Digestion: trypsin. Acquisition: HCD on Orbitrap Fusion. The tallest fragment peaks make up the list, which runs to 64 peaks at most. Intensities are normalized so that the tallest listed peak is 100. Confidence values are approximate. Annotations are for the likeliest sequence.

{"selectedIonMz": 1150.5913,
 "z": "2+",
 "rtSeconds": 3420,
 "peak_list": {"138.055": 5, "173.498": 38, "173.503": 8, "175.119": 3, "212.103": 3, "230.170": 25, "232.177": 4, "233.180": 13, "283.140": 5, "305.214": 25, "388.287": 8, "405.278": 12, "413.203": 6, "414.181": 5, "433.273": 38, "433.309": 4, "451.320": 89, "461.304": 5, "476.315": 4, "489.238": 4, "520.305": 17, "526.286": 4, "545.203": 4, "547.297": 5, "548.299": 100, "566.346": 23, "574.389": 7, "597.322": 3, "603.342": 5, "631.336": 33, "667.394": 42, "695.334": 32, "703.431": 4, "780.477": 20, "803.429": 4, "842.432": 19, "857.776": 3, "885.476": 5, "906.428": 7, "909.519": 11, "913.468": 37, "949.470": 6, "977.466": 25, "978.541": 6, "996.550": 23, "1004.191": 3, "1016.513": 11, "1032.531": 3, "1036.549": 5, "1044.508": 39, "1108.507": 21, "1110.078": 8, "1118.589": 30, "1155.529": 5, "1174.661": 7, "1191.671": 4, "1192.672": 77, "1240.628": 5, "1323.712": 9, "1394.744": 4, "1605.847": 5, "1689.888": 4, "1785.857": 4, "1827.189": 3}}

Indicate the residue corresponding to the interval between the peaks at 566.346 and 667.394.
A gap of 101.048 fits threonine (T), residue mass 101.048.

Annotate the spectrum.
m/z 212.103: int. PN
m/z 283.140: int. PNA
m/z 305.214: intact tag
m/z 405.278: a1
m/z 413.203: int. PVSE
m/z 414.181: int. PNAM
m/z 433.273: b1
m/z 433.309: y1-H2O
m/z 451.320: y1
m/z 520.305: a2
m/z 526.286: int. PVSEL
m/z 548.299: b2
m/z 566.346: y2
m/z 631.336: b3-CH4SO
m/z 667.394: y3
m/z 695.334: b3
m/z 780.477: y4
m/z 803.429: y12^2
m/z 842.432: b5-CH4SO
m/z 906.428: b5
m/z 909.519: y5
m/z 913.468: b6-CH4SO
m/z 949.470: a6
m/z 977.466: b6
m/z 978.541: y6-H2O
m/z 996.550: y6
m/z 1044.508: b7-CH4SO
m/z 1108.507: b7
m/z 1118.589: precursor-CH4SO^2
m/z 1174.661: y8-H2O
m/z 1192.672: y8
m/z 1240.628: b9-CH4SO
m/z 1323.712: y9
m/z 1394.744: y10
m/z 1605.847: y12
m/z 1785.857: b14-CH4SO

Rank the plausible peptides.
[TMTpro]-QDM[Oxidation]PNAMPVSELTDK[TMTpro]
ID confidence: 99%

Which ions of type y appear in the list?
y1, y2, y3, y4, y5, y6, y8, y9, y10 and y12.

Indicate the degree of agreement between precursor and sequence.
Against the calculated m/z of 1150.5915, the error is -0.2 ppm.

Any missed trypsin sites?
Missed sites: 0.